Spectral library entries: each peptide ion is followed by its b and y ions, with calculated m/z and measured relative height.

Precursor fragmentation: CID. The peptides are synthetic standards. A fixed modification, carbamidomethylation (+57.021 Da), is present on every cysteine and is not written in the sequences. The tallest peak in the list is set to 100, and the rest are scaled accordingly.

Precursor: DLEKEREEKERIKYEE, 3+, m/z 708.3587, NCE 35
229.118 7 b2
277.103 3 y2
308.153 1 b5(2+)
341.176 1 y5(2+)
358.161 4 b3
386.203 2 b6(2+)
419.227 7 y6(2+)
440.166 7 y3
450.725 4 b7(2+)
483.748 3 y7(2+)
486.256 2 b4
515.246 4 b8(2+)
547.796 16 y8(2+)
568.261 9 y4
579.293 16 b9(2+)
612.317 17 y9(2+)
615.298 17 b5
643.815 21 b10(2+)
676.838 37 y10(2+)
681.345 21 y5
721.865 9 b11(2+)
754.889 37 y11(2+)
771.400 5 b6
778.407 7 b12(2+)
819.410 28 y12(2+)
837.446 11 y6
842.455 100 b13(2+)
883.458 61 y13(2+)
900.442 19 b7
923.987 32 b14(2+)
947.979 73 y14(2+)
966.489 9 y7
988.508 45 b15(2+)
1004.521 1 y15(2+)
1029.485 13 b8
1094.584 5 y8
1157.580 2 b9
1223.627 1 y9
1286.622 2 b10
1352.669 1 y10

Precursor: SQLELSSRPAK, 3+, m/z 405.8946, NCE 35
147.113 1 y1
158.105 1 y3(2+)
216.098 12 b2
218.150 1 y2
236.156 1 y4(2+)
279.672 1 y5(2+)
315.203 1 y3
323.188 1 y6(2+)
329.182 2 b3
379.730 4 y7(2+)
444.251 9 y8(2+)
451.241 1 b8(2+)
458.225 1 b4
471.304 1 y4
499.767 1 b9(2+)
500.793 100 y9(2+)
535.285 1 b10(2+)
558.336 1 y5
564.822 1 y10(2+)
571.309 1 b5
645.368 1 y6
658.341 1 b6
745.373 1 b7
758.452 1 y7
887.495 1 y8
901.474 1 b8

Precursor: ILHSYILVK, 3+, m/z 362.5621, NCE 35
147.113 14 y1
180.136 4 y3(2+)
182.621 1 b3(2+)
226.137 1 b4(2+)
227.175 2 b2
236.678 3 y4(2+)
246.181 10 y2
307.668 4 b5(2+)
318.210 1 y5(2+)
359.265 1 y3
364.211 1 b6(2+)
364.234 1 b3
430.255 22 y7(2+)
451.266 1 b4
470.287 1 b8(2+)
472.349 14 y4
486.797 100 y8(2+)
614.330 11 b5
635.413 1 y5
722.445 4 y6
727.414 5 b6
840.498 1 b7
859.504 1 y7

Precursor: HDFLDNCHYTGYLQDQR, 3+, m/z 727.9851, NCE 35
253.093 14 b2
257.126 1 b4(2+)
273.635 1 y4(2+)
303.178 49 y2
330.177 1 y5(2+)
400.162 6 b3
418.204 4 y3
440.220 2 y7(2+)
451.677 3 b7(2+)
490.743 1 y8(2+)
513.246 4 b4
520.206 25 b8(2+)
546.263 10 y4
572.275 1 y9(2+)
601.738 27 b9(2+)
628.273 30 b5
640.805 5 y10(2+)
652.262 16 b10(2+)
659.347 17 y5
680.772 11 b11(2+)
742.315 2 b6
762.304 21 b12(2+)
777.841 34 y12(2+)
818.846 13 b13(2+)
822.410 7 y6
835.355 11 y13(2+)
879.432 36 y7
882.875 14 b14(2+)
891.897 15 y14(2+)
902.346 18 b7
940.389 100 b15(2+)
965.431 79 y15(2+)
980.480 55 y8
1004.418 12 b16(2+)
1022.945 42 y16(2+)
1039.405 12 b8
1143.543 25 y9
1202.468 3 b9
1280.602 2 y10
1303.516 2 b10
1360.537 1 b11
1440.632 1 y11
1523.601 1 b12